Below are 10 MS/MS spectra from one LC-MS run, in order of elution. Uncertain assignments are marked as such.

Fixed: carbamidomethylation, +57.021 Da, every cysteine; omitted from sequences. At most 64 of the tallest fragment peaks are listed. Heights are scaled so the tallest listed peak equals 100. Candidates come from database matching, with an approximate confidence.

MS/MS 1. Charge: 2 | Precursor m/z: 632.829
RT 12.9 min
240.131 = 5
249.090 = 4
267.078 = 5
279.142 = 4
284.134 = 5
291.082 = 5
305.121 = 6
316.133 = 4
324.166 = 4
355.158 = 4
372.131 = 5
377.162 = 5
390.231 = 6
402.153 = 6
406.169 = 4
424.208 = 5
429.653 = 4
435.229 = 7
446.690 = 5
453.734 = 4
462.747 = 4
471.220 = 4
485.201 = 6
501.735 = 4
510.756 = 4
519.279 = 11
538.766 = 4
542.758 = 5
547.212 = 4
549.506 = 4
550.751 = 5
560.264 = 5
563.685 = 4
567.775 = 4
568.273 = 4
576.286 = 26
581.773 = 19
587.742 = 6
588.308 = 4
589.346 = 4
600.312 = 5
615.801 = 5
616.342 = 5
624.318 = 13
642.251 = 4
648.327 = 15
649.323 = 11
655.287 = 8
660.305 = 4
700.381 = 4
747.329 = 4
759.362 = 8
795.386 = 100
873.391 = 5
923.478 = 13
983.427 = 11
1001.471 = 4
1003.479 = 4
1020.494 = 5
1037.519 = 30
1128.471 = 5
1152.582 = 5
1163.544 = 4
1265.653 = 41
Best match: LNNKFEEGSVK - 99%
Fragment assignments: y(4) = 390.231 | y(5) = 519.279 | y(6) = 648.327 | y(7) = 795.386 | y(8) = 923.478 | y(9) = 1037.519 | y(10)^2 = 576.286 | y(8)-NH3^2 = 453.734 | y(9)-NH3 = 1020.494 | y(9)-NH3^2 = 510.756 | y(10)-NH3^2 = 567.775 | b(3)-H2O = 324.166 | b(5)-NH3 = 600.312 | b(9)-H2O = 1001.471 | b(9)-NH3^2 = 501.735 | parent-NH3^2 = 624.318 | y(10)-NH3^2 isotope = 568.273

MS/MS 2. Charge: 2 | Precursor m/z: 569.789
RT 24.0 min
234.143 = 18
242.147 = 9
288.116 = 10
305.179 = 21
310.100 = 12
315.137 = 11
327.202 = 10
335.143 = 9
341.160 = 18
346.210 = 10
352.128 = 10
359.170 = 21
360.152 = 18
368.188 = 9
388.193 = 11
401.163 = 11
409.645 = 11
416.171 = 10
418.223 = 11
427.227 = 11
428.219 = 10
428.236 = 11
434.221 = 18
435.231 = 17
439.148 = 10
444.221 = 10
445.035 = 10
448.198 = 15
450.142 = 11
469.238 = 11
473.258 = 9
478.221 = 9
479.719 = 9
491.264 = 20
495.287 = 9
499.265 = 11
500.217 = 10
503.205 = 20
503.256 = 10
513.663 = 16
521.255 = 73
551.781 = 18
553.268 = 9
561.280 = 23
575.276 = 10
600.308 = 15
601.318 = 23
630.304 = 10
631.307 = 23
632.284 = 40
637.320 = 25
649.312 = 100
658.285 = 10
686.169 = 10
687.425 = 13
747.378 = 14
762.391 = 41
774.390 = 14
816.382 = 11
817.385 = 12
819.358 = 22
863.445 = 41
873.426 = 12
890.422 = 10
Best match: QFTIQSEASK - 99%
Fragment assignments: y(2) = 234.143 | y(3) = 305.179 | y(4) = 434.221 | y(5) = 521.255 | y(6) = 649.312 | y(7) = 762.391 | y(8) = 863.445 | y(6)-H2O = 631.307 | y(6)-NH3 = 632.284 | b(3)-H2O = 359.170 | b(3)-NH3 = 360.152 | b(5)-H2O = 600.308 | b(7)-H2O = 816.382 | parent-NH3^2 = 561.280 | internal IQ = 242.147 | internal SEA = 288.116 | b(7)-H2O isotope = 817.385

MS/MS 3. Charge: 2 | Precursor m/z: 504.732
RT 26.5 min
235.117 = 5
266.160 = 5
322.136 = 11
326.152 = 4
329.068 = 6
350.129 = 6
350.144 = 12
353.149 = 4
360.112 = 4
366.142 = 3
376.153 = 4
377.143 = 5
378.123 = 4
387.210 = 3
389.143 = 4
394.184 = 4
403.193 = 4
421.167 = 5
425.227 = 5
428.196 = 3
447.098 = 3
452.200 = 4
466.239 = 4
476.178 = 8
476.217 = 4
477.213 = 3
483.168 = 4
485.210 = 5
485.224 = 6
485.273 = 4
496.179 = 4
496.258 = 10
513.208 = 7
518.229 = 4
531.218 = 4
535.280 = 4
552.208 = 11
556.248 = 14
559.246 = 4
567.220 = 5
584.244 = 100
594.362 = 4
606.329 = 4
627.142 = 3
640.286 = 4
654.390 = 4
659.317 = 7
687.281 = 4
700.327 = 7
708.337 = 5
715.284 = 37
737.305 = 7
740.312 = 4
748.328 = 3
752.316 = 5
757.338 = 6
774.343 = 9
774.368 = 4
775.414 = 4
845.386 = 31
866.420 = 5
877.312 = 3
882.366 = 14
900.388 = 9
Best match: YADYAMFK - 90%
Fragment assignments: y(3) = 425.227 | y(4) = 496.258 | y(5) = 659.317 | y(6) = 774.343 | y(7) = 845.386 | b(3) = 350.129 | b(5) = 584.244 | b(6) = 715.284 | a(3) = 322.136 | a(6) = 687.281

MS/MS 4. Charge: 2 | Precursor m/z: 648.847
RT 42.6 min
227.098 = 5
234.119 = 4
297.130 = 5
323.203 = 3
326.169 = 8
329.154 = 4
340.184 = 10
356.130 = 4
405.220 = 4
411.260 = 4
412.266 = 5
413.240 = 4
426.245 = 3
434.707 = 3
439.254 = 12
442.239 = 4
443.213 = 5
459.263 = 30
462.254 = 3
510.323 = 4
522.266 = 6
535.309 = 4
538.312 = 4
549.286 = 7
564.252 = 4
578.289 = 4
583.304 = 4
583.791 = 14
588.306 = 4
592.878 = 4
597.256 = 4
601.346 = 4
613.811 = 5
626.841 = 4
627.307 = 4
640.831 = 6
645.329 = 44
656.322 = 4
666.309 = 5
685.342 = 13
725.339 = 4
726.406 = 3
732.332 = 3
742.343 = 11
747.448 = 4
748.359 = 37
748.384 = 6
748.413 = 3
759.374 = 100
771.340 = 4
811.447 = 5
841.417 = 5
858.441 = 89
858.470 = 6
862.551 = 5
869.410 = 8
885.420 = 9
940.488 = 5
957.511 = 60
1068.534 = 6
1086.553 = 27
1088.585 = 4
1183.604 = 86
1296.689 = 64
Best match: LPEVVNGEINGR - 99%
Fragment assignments: y(4) = 459.263 | y(5) = 588.306 | y(6) = 645.329 | y(7) = 759.374 | y(8) = 858.441 | y(9) = 957.511 | y(10) = 1086.553 | y(11) = 1183.604 | b(3) = 340.184 | b(4) = 439.254 | y(3)-NH3 = 329.154 | y(4)-NH3 = 442.239 | y(7)-NH3 = 742.343 | y(8)-NH3 = 841.417 | y(9)-NH3 = 940.488 | y(10)-H2O = 1068.534 | y(11)-H2O^2 = 583.304 | y(11)-NH3^2 = 583.791 | a(4) = 411.260 | parent = 1296.689 | internal PEV = 326.169

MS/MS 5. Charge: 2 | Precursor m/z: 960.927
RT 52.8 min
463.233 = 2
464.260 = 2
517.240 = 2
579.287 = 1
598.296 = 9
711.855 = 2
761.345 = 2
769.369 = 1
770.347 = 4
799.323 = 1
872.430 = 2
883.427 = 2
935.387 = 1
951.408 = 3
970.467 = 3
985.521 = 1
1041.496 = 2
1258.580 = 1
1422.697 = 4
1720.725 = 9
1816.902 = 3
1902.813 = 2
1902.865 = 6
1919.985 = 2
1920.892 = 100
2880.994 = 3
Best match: TVCGVM(+15.99)TDASLGDPYYR - 90%
Fragment assignments: y(4) = 598.296 | y(6) = 770.347 | y(7) = 883.427 | y(8) = 970.467 | y(9) = 1041.496 | y(15) = 1720.725 | b(5) = 517.240

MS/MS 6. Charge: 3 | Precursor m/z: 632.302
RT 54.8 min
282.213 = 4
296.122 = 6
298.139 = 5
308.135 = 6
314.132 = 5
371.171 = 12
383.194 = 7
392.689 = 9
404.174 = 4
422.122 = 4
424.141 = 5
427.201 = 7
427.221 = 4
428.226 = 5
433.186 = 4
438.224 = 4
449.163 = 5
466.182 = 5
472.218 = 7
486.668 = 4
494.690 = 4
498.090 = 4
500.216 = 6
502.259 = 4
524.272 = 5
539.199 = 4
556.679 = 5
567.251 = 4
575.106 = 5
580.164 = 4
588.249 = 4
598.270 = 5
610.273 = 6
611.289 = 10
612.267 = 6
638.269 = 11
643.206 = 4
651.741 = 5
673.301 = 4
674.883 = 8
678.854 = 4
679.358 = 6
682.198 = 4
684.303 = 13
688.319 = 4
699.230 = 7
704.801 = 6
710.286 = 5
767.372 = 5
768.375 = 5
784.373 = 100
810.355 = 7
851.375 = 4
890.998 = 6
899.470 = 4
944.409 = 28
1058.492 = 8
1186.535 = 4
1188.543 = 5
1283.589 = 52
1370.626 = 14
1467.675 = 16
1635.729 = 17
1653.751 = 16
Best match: IQWPSPELCPSCHGVK - 90%
Fragment assignments: y(7) = 784.373 | y(7)^2 = 392.689 | y(8) = 944.409 | y(10) = 1186.535 | y(11) = 1283.589 | y(12) = 1370.626 | y(13) = 1467.675 | y(14) = 1653.751 | b(3) = 428.226 | y(14)-H2O = 1635.729 | internal SPE-H2O = 296.122 | internal SPE = 314.132 | internal WPS = 371.171 | internal SPEL = 427.221 | internal PELC = 500.216 | internal PSPEL = 524.272 | internal PSCHG = 539.199 | internal PSCHGV = 638.269 | internal PSPELC = 684.303

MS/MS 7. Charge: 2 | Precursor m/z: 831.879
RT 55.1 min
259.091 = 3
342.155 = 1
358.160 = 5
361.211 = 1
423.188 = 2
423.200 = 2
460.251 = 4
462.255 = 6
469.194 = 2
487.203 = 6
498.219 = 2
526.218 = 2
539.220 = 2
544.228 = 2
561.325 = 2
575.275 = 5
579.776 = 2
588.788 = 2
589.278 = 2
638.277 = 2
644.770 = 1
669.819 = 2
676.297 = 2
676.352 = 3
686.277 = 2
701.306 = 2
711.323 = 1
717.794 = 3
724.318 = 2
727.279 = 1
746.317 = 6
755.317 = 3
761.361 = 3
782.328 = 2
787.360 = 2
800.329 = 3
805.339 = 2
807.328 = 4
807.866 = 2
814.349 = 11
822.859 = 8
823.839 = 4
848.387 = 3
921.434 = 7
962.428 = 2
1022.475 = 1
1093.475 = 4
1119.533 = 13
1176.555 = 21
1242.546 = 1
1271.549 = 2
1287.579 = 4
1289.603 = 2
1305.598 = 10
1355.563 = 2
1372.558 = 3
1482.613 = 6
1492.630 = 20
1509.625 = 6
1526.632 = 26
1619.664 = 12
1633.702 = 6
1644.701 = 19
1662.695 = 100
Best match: GLHDFMNSWDQGAGK - 90%
Fragment assignments: y(5) = 460.251 | y(6) = 575.275 | y(7) = 761.361 | y(8) = 848.387 | y(9) = 962.428 | y(10) = 1093.475 | y(12) = 1355.563 | y(13) = 1492.630 | b(4) = 423.200 | b(6) = 701.306 | b(12)-NH3^2 = 686.277 | parent-H2O^2 = 822.859

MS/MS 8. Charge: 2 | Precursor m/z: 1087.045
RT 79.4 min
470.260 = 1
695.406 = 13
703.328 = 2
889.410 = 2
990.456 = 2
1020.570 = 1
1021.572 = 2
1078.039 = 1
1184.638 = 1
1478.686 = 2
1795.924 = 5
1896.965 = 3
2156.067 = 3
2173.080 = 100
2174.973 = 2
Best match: FETPLDWTYPLDPKPEPK - 90%
Fragment assignments: y(4) = 470.260 | y(6) = 695.406 | y(9) = 1020.570 | y(15) = 1795.924 | y(16) = 1896.965 | b(6) = 703.328 | b(7) = 889.410 | b(8) = 990.456 | b(12) = 1478.686 | parent-H2O^2 = 1078.039 | parent = 2173.080

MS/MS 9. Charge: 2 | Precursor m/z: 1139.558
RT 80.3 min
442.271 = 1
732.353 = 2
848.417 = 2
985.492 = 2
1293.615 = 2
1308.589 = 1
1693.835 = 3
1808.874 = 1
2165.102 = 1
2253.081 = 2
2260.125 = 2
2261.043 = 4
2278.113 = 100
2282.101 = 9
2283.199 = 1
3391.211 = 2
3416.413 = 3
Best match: DIQLDFPGVPGHLDAAVECPK - 60%; alternatively something unlisted - 40%
Fragment assignments: y(12) = 1293.615 | y(16) = 1693.835 | y(17) = 1808.874 | b(6) = 732.353 | b(9) = 985.492 | parent = 2278.113

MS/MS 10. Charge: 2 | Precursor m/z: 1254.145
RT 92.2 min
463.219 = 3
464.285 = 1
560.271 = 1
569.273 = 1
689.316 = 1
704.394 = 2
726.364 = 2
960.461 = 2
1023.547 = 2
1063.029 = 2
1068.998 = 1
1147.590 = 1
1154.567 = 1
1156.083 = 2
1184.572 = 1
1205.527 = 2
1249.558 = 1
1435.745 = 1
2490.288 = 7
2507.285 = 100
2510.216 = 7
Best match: VTFDPETGLLSSLSNLETQQTVK - 90%
Fragment assignments: y(6) = 704.394 | y(10) = 1147.590 | b(4) = 463.219 | b(5) = 560.271 | b(6) = 689.316 | b(9) = 960.461 | parent = 2507.285

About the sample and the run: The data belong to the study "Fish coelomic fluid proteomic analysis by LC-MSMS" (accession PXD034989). Proteins were proteolysed with trypsin. Data were collected on timsTOF Pro.